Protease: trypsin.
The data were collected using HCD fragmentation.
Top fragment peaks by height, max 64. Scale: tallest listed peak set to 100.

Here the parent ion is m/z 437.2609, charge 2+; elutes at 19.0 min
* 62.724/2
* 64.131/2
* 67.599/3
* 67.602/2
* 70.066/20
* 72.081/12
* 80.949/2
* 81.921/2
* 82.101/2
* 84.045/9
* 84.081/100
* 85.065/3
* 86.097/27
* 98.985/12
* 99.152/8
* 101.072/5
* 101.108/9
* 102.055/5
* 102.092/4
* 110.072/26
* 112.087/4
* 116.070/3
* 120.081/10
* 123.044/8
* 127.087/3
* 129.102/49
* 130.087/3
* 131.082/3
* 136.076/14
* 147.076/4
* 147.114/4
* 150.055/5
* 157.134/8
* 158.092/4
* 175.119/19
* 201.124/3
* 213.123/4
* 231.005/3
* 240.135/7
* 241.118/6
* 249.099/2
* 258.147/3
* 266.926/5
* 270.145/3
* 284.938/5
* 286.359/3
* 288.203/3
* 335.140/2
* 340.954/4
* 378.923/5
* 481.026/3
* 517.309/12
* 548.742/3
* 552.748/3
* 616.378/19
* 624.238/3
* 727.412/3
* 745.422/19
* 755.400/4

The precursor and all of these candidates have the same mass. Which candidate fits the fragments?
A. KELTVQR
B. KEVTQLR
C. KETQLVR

Option B: KEVTQLR.

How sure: almost certain
Fragment ions: 175.119 (y_1), 288.203 (y_2), 517.309 (y_4), 616.378 (y_5), 745.422 (y_6), 258.147 (b_2), 158.092 (y_1-NH3), 727.412 (y_6-H2O), 240.135 (b_2-H2O), 241.118 (b_2-NH3), 101.108 (a_1), 72.081 (immonium V), 84.045 (immonium E-H2O), 84.081 (immonium K-NH3), 86.097 (immonium L/I), 101.072 (immonium Q), 102.055 (immonium E), 112.087 (immonium R-NH3)